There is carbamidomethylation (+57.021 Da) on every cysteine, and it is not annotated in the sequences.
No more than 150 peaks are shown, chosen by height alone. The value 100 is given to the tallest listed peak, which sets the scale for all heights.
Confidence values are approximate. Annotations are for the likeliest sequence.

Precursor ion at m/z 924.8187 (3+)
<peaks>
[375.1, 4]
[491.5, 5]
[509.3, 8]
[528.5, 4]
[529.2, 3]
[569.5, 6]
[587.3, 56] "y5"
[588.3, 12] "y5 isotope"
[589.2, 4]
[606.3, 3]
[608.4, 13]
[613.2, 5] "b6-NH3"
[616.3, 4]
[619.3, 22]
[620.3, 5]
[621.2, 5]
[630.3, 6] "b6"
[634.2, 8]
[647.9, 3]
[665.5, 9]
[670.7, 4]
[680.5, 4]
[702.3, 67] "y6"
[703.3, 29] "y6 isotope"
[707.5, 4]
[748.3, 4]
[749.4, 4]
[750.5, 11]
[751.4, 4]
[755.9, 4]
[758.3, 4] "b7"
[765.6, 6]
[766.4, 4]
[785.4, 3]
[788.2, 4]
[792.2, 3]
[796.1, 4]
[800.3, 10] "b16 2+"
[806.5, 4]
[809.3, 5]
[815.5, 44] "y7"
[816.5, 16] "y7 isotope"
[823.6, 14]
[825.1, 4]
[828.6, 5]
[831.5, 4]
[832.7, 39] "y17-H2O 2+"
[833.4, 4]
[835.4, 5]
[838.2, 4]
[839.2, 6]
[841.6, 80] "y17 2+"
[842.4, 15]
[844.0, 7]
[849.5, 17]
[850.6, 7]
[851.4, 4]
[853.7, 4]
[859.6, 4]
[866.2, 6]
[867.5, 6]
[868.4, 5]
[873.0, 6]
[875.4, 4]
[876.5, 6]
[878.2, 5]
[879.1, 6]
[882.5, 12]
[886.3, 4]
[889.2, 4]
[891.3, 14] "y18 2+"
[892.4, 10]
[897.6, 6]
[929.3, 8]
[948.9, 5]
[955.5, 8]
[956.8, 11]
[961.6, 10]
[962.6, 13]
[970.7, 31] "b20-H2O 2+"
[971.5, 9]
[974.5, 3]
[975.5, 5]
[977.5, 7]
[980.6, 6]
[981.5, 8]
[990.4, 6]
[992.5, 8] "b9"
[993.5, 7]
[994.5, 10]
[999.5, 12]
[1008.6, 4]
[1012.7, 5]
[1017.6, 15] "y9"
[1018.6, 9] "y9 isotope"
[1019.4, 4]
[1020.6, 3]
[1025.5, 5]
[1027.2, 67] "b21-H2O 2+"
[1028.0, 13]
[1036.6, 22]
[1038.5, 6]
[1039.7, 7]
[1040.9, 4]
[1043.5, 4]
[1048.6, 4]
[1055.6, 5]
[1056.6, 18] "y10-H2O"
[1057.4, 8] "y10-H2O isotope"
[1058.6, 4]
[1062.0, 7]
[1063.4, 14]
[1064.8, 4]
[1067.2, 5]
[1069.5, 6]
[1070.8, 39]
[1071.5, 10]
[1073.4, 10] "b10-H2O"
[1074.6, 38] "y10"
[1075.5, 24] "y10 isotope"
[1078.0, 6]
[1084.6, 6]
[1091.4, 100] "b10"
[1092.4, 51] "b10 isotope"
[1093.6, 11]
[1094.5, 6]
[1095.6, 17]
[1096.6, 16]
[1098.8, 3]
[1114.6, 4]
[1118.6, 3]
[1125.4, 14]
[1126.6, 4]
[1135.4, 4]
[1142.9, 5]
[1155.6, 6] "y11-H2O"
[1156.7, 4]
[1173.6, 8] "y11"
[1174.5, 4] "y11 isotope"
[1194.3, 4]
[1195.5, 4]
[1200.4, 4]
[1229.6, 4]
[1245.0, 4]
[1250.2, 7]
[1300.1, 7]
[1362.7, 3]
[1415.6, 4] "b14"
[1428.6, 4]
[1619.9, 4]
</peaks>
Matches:
1. AEDNSLQYAVPGGLIAVGTTLDPTLTR	highly likely, 90%
Chemical formula: C121H198N32O42; Monoisotopic mass: 2771.4341 Da; Bond coverage: 11 of 26; Protein match: protein-synthesizing GTPase (TCDM_05764, V5DEC0); Species: Trypanosoma cruzi; Observed mass: 2771.434 Da; Residues the ladder does not order: A1-L6, Y8-A9, P11-L14, I15-A16, P23-R27

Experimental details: Organism(s): Trypanosoma cruzi Dm28c. The sample: strain: Dm28c; genotype: wild type. Peptides were produced with trypsin as the protease. Source instrument: LTQ Orbitrap XL ETD. The fragment scans are low resolution (about ±0.5 m/z).